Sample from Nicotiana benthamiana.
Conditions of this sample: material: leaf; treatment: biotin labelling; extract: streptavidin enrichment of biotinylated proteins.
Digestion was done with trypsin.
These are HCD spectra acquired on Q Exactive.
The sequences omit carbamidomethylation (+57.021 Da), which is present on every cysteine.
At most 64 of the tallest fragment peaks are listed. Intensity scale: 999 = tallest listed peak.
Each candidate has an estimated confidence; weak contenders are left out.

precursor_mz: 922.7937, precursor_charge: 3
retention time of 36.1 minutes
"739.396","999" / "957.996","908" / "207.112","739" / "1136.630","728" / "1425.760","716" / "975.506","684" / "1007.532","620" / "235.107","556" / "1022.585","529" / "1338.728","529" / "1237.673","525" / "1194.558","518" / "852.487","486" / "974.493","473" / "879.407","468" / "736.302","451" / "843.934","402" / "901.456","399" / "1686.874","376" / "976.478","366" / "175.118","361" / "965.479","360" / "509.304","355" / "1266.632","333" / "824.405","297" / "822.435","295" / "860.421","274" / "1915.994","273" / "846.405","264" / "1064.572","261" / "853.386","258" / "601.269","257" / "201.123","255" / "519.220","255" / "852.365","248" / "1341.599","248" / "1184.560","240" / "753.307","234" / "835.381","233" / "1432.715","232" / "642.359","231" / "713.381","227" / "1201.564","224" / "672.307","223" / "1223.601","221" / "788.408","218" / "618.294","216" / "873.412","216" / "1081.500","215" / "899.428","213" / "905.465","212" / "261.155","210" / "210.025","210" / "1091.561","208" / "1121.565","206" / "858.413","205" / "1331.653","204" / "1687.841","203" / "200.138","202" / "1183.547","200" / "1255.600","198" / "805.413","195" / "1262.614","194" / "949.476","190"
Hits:
- YASGM[Oxidation]NLVLDGGFSTTNVALTEAYKK - high, 99%
Mods: oxidation on M5 | Explained intensity: 52% | Cleavages seen: 14 of 25 | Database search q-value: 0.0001
Peak labels:
| m/z | ion |
|---|---|
| 207.112 | a2 |
| 235.107 | b2 |
| 509.304 | y4 |
| 713.381 | y13++ |
| 736.302 | b7-NH3 |
| 739.396 | y6 |
| 835.381 | b8-NH3 |
| 843.934 | y16++ |
| 852.487 | y7 |
| 901.456 | y17++ |
| 949.476 | y18-NH3++ |
| 957.996 | y18++ |
| 965.479 | b9 |
| 1007.532 | y19++ |
| 1022.585 | y9 |
| 1136.630 | y10 |
| 1194.558 | b12 |
| 1237.673 | y11 |
| 1266.632 | y24++ |
| 1338.728 | y12 |
| 1341.599 | b13 |
| 1425.760 | y13 |
| 1686.874 | y16 |